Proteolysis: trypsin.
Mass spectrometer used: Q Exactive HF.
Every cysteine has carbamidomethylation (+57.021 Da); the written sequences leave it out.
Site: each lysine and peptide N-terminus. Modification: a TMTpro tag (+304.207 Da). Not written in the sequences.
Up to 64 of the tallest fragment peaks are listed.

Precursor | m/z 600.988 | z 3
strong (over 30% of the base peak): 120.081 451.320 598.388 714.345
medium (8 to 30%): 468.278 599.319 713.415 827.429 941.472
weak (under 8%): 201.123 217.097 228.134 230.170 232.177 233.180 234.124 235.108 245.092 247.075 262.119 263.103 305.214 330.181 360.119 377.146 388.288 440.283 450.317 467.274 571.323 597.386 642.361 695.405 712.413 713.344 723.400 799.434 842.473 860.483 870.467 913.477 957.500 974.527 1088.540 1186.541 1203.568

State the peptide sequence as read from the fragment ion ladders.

The precursor ion (m/z 600.988, charge 3+) has a neutral mass of 1799.942 Da.

y series from the C-terminal end, starting value H2O + H+ (19.018):
y1 451.320: +432.302 = K(+304.21)
y2 598.388: +147.068 = F
y3 713.415: +115.027 = D
y4 860.483: +147.068 = F
y5 974.527: +114.044 = N
Last y -> MH+ (whole peptide): 826.42 = an unassigned stretch

Here is the b series, read from the N-terminus and starting from a proton (1.007):
b1 468.278: +467.271 = Y with the terminal +304.21
b2 599.319: +131.041 = M
b3 714.345: +115.026 = D
b4 827.429: +113.084 = L/I
b5 941.472: +114.043 = N
b6 1088.540: +147.068 = F
b7 1203.568: +115.028 = D
MH+ minus water minus the last b ion: 579.37 = a gap that fits F + K(+304.21) (order open)

The spectrum matches YMDINFDFK, whose calculated mass is 1799.941 Da. Note that the steps do not separate L from I.

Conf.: confident, 99%
Annotated peaks: y1 (451.320); y2 (598.388); y3 (713.415); y4 (860.483); y5 (974.527); b1 (468.278); b2 (599.319); b3 (714.345); b4 (827.429); b5 (941.472); b6 (1088.540); b7 (1203.568); y3-H2O (695.405); y4-H2O (842.473); y5-NH3 (957.500); b7-NH3 (1186.541); a1 (440.283); a2 (571.323); a4 (799.434); a5 (913.477); internal IN (228.134); internal NF-CO (234.124); internal FD-CO (235.108); internal MD (247.075); internal NF (262.119); internal FD (263.103); internal NFD (377.146); Imm-F (120.081); tag ion (305.214)